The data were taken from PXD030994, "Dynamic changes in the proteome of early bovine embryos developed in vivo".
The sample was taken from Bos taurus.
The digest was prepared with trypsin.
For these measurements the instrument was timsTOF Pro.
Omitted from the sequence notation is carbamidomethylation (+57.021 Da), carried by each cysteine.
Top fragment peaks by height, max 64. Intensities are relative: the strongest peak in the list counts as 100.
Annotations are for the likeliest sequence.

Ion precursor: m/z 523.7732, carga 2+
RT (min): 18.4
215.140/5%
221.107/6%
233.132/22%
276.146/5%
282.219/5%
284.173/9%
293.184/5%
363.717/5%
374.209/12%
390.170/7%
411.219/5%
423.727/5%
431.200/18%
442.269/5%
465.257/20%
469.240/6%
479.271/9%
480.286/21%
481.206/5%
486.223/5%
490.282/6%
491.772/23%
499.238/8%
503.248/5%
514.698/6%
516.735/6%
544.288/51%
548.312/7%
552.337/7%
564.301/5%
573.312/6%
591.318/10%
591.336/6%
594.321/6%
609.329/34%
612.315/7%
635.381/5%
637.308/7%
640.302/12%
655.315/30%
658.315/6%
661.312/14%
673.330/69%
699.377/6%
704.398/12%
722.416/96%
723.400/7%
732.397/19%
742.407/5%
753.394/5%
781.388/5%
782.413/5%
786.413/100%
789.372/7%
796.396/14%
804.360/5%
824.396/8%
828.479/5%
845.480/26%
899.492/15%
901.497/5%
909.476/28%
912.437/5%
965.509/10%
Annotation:
- a2+, 233.132
- y2+, 284.173
- b3+, 374.209
- internal-EIM[+15.9949], 390.170
- y3+, 431.200
- prec-CH4SO++, 491.772
- b4+, 503.248
- y4+, 544.288
- b5-CH4SO+, 552.337
- y5-CH4SO+, 609.329
- y5-H2O+, 655.315
- y5+, 673.330
- y6-CH4SO+, 722.416
- y6+, 786.413
- y7+, 899.492
Possible sequences:
* M[+15.9949]ILEIM[+15.9949]HK [firm, 99%]
Monoisotopic mass: 1045.5300 Da
Precursor mass error: +1.7 ppm
Share of listed intensity explained: 55%
Bond coverage: 6 of 7
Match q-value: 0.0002
Source protein: Insulin-like growth factor 2 mRNA-binding protein 1 (IGF2BP1, A0AAA9TJZ0)
Observed mass: 1045.532 Da